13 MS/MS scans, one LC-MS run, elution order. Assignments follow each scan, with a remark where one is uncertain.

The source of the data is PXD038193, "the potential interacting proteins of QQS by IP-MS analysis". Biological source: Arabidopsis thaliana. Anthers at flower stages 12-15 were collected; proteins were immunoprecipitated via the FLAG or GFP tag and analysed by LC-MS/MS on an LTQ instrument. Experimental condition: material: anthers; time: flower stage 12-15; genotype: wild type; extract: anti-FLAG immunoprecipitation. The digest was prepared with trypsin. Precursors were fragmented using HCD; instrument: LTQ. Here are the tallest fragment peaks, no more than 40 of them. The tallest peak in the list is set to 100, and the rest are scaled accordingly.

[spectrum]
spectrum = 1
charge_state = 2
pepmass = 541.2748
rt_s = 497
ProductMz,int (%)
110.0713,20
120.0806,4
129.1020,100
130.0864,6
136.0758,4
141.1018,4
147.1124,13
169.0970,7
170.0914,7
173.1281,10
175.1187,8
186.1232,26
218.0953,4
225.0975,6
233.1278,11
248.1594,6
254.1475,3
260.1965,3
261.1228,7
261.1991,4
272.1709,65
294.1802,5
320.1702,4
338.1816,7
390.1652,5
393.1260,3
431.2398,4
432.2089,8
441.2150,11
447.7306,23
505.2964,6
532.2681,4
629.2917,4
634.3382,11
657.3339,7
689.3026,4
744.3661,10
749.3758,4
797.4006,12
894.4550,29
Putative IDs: {"SLHSPEHFK": "firm"}
Intensity explained: 45%
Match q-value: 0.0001
Precursor neutral mass: 1080.535 Da
Order not fixed by the main ion series: S1-L2, P5-E6
Explained peaks: 147.1124 = y_1 | 294.1802 = y_2 | 431.2398 = y_3 | 657.3339 = y_5 | 744.3661 = y_6 | 441.2150 = y_7^2 | 338.1816 = b_3 | 129.1020 = y_1-H2O | 130.0864 = y_1-NH3 | 432.2089 = y_7-H2O^2 | 320.1702 = b_3-H2O | 173.1281 = a_2 | 532.2681 = precursor-H2O^2 | 110.0713 = H immonium | 120.0806 = F immonium

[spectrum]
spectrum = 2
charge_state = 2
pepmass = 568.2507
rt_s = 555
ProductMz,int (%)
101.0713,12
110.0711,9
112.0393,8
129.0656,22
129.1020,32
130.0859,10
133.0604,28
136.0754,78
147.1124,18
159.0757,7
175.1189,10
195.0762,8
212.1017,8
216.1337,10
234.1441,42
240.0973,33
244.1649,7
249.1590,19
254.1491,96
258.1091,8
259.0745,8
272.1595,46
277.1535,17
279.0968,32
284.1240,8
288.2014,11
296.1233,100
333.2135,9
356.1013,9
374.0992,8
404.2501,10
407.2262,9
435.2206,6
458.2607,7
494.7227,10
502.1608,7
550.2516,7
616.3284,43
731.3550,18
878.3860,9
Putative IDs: {"(ac)-SQM(ox)DPDAVSK": "firm"}
Intensity explained: 33%
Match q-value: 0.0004
From protein: Nuclear transport factor 2B (NTF2B, Q9C7F5)
Precursor neutral mass: 1134.487 Da
Order not fixed by the main ion series: S1-Q2, P5-D6
Explained peaks: 147.1124 = y_1 | 234.1441 = y_2 | 333.2135 = y_3 | 404.2501 = y_4 | 616.3284 = y_6 | 731.3550 = y_7 | 878.3860 = y_8 | 258.1091 = b_2 | 129.1020 = y_1-H2O | 130.0859 = y_1-NH3 | 216.1337 = y_2-H2O | 494.7227 = y_9-H2O^2 | 240.0973 = b_2-H2O | 502.1608 = b_4-H2O | 284.1240 = int. PDA | 101.0713 = Q immonium

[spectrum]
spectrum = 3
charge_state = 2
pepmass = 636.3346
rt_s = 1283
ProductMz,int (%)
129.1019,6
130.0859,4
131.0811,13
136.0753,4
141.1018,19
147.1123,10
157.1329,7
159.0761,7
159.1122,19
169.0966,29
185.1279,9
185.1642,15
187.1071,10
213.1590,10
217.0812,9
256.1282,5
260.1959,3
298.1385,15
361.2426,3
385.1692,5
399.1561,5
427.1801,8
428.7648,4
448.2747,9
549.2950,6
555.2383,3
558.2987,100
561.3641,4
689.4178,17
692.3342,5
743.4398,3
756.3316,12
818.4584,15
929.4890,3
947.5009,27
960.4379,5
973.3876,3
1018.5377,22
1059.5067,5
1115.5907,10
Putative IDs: {"LVVGNTGTGYYK": "good"}
Intensity explained: 13%
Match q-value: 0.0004
Precursor neutral mass: 1270.655 Da
Order not fixed by the main ion series: L1-V2, G4-Y11
Explained peaks: 147.1123 = y_1 | 960.4379 = y_9 | 1059.5067 = y_10 | 213.1590 = b_2 | 129.1019 = y_1-H2O | 130.0859 = y_1-NH3 | 185.1642 = a_2 | 136.0753 = Y immonium

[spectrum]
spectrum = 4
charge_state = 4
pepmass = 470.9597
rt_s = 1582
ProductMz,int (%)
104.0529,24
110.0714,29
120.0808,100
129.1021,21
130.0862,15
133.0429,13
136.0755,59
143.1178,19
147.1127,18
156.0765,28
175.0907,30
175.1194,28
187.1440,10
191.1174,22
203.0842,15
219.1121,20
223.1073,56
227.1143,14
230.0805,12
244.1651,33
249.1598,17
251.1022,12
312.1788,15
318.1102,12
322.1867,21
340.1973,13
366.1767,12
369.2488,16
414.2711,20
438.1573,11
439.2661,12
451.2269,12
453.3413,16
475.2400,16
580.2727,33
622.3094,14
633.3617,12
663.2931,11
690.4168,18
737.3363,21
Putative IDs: {"C(cam)NYHNADVAVDFYHR": "good"}
Intensity explained: 35%
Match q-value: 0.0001
Precursor neutral mass: 1879.810 Da
Order not fixed by the main ion series: C1-D7, V8-V10
Explained peaks: 175.1194 = y_1 | 312.1788 = y_2 | 475.2400 = y_3 | 622.3094 = y_4 | 737.3363 = y_5 | 438.1573 = b_7^2 | 133.0429 = a_1 | 110.0714 = H immonium | 120.0808 = F immonium | 136.0755 = Y immonium

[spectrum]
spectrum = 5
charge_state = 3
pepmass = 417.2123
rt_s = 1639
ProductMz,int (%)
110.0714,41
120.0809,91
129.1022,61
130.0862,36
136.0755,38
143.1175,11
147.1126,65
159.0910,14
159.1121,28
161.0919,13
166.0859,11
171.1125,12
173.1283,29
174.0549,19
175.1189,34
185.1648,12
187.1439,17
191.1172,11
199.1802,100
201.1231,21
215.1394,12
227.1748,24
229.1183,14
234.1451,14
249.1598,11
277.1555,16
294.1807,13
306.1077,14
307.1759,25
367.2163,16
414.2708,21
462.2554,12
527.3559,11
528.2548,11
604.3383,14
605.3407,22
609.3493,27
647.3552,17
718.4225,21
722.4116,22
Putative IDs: {"HKFDLDEAFK": "good"}
Intensity explained: 33%
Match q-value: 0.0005
Precursor neutral mass: 1248.615 Da
Order not fixed by the main ion series: H1-D4, L5-A8
Explained peaks: 147.1126 = y_1 | 294.1807 = y_2 | 528.2548 = b_4 | 129.1022 = y_1-H2O | 130.0862 = y_1-NH3 | 277.1555 = y_2-NH3 | 110.0714 = H immonium | 120.0809 = F immonium

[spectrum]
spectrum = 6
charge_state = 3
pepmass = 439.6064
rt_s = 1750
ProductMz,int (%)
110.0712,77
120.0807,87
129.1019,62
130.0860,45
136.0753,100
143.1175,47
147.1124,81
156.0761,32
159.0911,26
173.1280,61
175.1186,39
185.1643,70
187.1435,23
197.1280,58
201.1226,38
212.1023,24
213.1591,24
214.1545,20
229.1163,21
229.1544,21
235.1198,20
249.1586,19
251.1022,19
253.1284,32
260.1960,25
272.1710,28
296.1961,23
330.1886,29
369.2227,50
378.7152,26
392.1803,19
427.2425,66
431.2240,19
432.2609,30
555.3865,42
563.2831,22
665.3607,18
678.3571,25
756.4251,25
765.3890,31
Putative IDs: {"QLLVNGHPVVIK": "good"}
Intensity explained: 27%
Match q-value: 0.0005
Precursor neutral mass: 1315.797 Da
Order not fixed by the main ion series: Q1-V4, N5-H7, P8-V10
Explained peaks: 147.1124 = y_1 | 260.1960 = y_2 | 555.3865 = y_5 | 432.2609 = y_8^2 | 129.1019 = y_1-H2O | 130.0860 = y_1-NH3 | 214.1545 = a_2 | 296.1961 = int. PVV | 110.0712 = H immonium

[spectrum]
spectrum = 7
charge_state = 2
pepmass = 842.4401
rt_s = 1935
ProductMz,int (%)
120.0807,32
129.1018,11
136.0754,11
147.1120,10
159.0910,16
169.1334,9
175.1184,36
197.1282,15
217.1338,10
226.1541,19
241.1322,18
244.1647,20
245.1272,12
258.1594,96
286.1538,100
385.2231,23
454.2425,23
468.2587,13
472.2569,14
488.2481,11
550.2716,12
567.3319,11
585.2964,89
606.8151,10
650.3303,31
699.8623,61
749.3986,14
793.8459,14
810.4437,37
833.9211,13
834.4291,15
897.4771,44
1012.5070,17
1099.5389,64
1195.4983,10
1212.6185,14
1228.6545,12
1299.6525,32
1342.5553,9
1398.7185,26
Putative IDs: {"WVVSISDSPKPPSER": "firm"}
Intensity explained: 80%
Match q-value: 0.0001
Precursor neutral mass: 1682.866 Da
Order not fixed by the main ion series: P9-K10, P12-E14
Explained peaks: 175.1184 = y_1 | 488.2481 = y_4 | 585.2964 = y_5 | 810.4437 = y_7 | 897.4771 = y_8 | 1012.5070 = y_9 | 1099.5389 = y_10 | 550.2716 = y_10^2 | 1212.6185 = y_11 | 606.8151 = y_11^2 | 1299.6525 = y_12 | 650.3303 = y_12^2 | 1398.7185 = y_13 | 699.8623 = y_13^2 | 749.3986 = y_14^2 | 286.1538 = b_2 | 385.2231 = b_3 | 472.2569 = b_4 | 454.2425 = b_4-H2O | 567.3319 = b_5-H2O | 258.1594 = a_2 | 833.9211 = precursor-NH3^2 | 226.1541 = int. PK | 159.0910 = W immonium | 834.4291 = precursor-NH3^2 M+1

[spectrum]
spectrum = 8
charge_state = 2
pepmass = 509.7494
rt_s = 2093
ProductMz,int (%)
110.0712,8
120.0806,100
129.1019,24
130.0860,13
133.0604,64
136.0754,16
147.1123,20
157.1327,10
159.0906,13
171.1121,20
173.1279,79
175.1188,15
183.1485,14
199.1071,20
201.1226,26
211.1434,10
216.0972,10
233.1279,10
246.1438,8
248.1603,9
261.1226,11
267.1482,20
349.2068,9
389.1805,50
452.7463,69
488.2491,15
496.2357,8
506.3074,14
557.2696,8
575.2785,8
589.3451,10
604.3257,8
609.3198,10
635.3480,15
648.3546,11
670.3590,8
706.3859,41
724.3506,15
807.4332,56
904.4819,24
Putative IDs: {"FFDIGYEK": "firm"}
Intensity explained: 25%
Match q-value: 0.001
Precursor neutral mass: 1017.484 Da
Order not fixed by the main ion series: G5-E7
Explained peaks: 147.1123 = y_1 | 496.2357 = y_4 | 609.3198 = y_5 | 724.3506 = y_6 | 129.1019 = y_1-H2O | 130.0860 = y_1-NH3 | 267.1482 = a_2 | 120.0806 = F immonium | 136.0754 = Y immonium

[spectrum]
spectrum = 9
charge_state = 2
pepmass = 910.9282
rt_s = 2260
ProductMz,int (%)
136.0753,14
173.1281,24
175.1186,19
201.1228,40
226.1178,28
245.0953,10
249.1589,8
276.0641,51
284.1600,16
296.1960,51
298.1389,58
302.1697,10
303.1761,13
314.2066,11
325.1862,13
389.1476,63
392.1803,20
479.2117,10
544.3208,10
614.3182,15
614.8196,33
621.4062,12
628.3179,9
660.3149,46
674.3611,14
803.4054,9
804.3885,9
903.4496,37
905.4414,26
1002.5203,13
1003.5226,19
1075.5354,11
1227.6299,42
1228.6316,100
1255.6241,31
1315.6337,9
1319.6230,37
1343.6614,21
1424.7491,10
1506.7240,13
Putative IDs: {"DC(cam)LLPM(ox)GITSENVAER": "good"}
Intensity explained: 31%
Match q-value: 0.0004
Precursor neutral mass: 1819.842 Da
Order not fixed by the main ion series: D1-C2, P5-M6, G7-T9, S10-E15
Explained peaks: 175.1186 = y_1 | 804.3885 = y_7 | 1075.5354 = y_10 | 1319.6230 = y_12 | 660.3149 = y_12^2 | 276.0641 = b_2 | 389.1476 = b_3 | 1255.6241 = y_12-CH4SO | 628.3179 = y_12-CH4SO^2 | 284.1600 = int. ITS-H2O | 302.1697 = int. ITS
Further peaks fit a co-eluting peptide: LSIYDPQVTEEQIQR, charge 2, m/z 909.97; its peaks: 201.1228 = b_2 | 303.1761 = y_2 | 314.2066 = b_3 | 544.3208 = y_4 | 903.4496 = y_7 | 1002.5203 = y_8 | 1227.6299 = y_10

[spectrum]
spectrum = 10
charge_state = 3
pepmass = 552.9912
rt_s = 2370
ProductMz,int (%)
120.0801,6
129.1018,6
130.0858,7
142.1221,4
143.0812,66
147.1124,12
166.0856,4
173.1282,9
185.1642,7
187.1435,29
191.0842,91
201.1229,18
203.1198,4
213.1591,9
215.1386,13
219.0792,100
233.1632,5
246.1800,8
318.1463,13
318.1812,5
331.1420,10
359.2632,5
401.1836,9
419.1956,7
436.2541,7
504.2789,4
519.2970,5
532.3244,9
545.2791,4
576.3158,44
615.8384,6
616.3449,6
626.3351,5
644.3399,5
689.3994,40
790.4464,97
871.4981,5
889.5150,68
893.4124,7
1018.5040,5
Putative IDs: {"LTLVLVSDKPSPPYK": "tentative", "ITLVLVSDKPSPPYK": "speculative"}
The sequence fits with Ile and with Leu.
Precursor neutral mass: 1655.952 Da
Explained peaks under the best match: 147.1124 = y_1 | 504.2789 = y_4 | 615.8384 = y_11^2 | 215.1386 = b_2 | 129.1018 = y_1-H2O | 130.0858 = y_1-NH3 | 187.1435 = a_2 | 616.3449 = y_11^2 M+1

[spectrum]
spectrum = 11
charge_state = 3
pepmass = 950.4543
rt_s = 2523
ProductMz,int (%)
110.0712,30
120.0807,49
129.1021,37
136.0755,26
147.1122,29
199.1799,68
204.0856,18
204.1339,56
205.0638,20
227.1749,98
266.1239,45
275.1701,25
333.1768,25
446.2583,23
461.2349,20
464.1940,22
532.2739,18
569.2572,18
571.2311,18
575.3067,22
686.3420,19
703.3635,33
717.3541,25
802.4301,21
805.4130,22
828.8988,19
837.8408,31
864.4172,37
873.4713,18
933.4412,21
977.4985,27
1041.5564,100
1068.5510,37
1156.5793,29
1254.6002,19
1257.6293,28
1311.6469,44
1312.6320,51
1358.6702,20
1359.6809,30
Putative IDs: {"ILVEEDVSKPEEC(cam)SQEIFNAAGEAGK": "good"}
Intensity explained: 38%
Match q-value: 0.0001
Precursor neutral mass: 2848.341 Da
Order not fixed by the main ion series: V3-E16, N19-A20, G22-E23
Explained peaks: 147.1122 = y_1 | 204.1339 = y_2 | 275.1701 = y_3 | 461.2349 = y_5 | 532.2739 = y_6 | 717.3541 = y_8 | 864.4172 = y_9 | 977.4985 = y_10 | 227.1749 = b_2 | 129.1021 = y_1-H2O | 199.1799 = a_2 | 120.0807 = F immonium
Further peaks fit a co-eluting peptide: GM(ox)FGMTTDPAAVQELEGK, charge 2, m/z 949.44; its peaks: 205.0638 = b_2 | 333.1768 = y_3 | 446.2583 = y_4 | 703.3635 = y_6 | 802.4301 = y_7 | 873.4713 = y_8 | 1041.5564 = y_10 | 1156.5793 = y_11 | 1257.6293 = y_12 | 1358.6702 = y_13

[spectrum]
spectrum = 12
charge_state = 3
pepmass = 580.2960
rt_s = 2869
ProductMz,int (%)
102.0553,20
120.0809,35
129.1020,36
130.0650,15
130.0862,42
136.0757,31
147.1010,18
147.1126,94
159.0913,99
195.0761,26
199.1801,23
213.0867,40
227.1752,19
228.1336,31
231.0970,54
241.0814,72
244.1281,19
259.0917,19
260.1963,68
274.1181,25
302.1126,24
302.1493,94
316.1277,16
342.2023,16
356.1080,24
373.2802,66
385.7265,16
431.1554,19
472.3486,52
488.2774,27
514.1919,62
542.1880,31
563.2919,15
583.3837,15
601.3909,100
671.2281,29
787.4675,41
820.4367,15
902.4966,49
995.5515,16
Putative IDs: {"QESPLTFYYHNVLK": "tentative"}
Precursor neutral mass: 1737.866 Da
Explained peaks: 147.1126 = y_1 | 260.1963 = y_2 | 129.1020 = y_1-H2O | 130.0862 = y_1-NH3 | 241.0814 = b_2-NH3 | 102.0553 = E immonium | 120.0809 = F immonium | 136.0757 = Y immonium

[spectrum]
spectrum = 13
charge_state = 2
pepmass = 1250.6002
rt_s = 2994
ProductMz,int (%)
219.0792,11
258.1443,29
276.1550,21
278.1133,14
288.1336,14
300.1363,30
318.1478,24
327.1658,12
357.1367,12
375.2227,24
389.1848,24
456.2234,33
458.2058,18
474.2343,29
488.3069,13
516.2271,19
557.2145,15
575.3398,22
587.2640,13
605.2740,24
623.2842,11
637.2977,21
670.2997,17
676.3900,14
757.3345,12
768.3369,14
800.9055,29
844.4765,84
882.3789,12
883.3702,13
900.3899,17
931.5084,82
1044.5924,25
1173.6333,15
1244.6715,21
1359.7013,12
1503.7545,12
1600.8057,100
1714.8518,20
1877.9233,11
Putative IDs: {"MSVASFYNPGSDAEISPATSLVEK": "firm"}
Intensity explained: 79%
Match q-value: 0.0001
Precursor neutral mass: 2499.186 Da
Order not fixed by the main ion series: M1-S2, S5-F6, G10-S11, P17-A18, E23-K24
Explained peaks: 276.1550 = y_2 | 375.2227 = y_3 | 488.3069 = y_4 | 575.3398 = y_5 | 676.3900 = y_6 | 844.4765 = y_8 | 931.5084 = y_9 | 1044.5924 = y_10 | 1173.6333 = y_11 | 1244.6715 = y_12 | 1359.7013 = y_13 | 1503.7545 = y_15 | 1600.8057 = y_16 | 800.9055 = y_16^2 | 1714.8518 = y_17 | 1877.9233 = y_18 | 219.0792 = b_2 | 318.1478 = b_3 | 389.1848 = b_4 | 623.2842 = b_6 | 900.3899 = b_8 | 258.1443 = y_2-H2O | 300.1363 = b_3-H2O | 458.2058 = b_5-H2O | 605.2740 = b_6-H2O | 768.3369 = b_7-H2O | 882.3789 = b_8-H2O | 883.3702 = b_8-NH3 | 278.1133 = int. YN